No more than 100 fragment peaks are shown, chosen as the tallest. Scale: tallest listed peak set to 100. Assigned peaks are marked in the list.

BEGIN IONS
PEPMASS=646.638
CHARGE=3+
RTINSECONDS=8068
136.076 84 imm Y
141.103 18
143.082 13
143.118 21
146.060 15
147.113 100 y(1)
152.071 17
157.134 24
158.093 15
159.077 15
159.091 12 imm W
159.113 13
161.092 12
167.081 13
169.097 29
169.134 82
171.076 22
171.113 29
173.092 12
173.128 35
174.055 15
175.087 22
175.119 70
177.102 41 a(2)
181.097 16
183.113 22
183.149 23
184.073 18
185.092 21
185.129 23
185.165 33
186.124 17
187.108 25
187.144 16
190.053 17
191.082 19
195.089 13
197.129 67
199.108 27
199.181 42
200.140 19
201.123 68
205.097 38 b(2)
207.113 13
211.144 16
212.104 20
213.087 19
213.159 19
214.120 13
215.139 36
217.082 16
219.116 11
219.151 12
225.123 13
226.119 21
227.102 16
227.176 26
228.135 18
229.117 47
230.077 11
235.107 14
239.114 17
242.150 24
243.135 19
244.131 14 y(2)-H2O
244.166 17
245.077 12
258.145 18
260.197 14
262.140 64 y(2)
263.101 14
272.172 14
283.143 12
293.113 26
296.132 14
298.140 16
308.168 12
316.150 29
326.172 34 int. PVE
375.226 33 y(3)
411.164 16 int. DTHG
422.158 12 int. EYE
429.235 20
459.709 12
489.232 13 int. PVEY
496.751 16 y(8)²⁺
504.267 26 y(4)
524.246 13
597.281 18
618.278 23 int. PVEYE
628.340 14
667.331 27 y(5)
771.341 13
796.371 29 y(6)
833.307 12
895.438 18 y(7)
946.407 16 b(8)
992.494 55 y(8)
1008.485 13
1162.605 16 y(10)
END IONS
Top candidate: FGW[Dioxidation]DTHGLPVEYEIDK, probability 85%
Mods: dioxidation on W3
Elemental formula: C89H124N20O29
Intensity explained: 29%
Bond coverage: 10 of 15
Species: Caenorhabditis elegans
Neutral mass: 1936.892 Da
Order not fixed by the main ion series: F1-G2, W3-H6, G7-L8

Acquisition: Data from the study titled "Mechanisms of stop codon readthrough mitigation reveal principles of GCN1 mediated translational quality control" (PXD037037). The study's record names Caenorhabditis elegans and Homo sapiens. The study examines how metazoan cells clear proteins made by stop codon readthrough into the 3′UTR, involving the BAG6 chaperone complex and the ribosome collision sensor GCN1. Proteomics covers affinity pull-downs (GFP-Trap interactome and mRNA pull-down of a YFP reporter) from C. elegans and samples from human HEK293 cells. Peptides were generated by digestion with trypsin. Data were collected with HCD fragmentation on Q Exactive HF.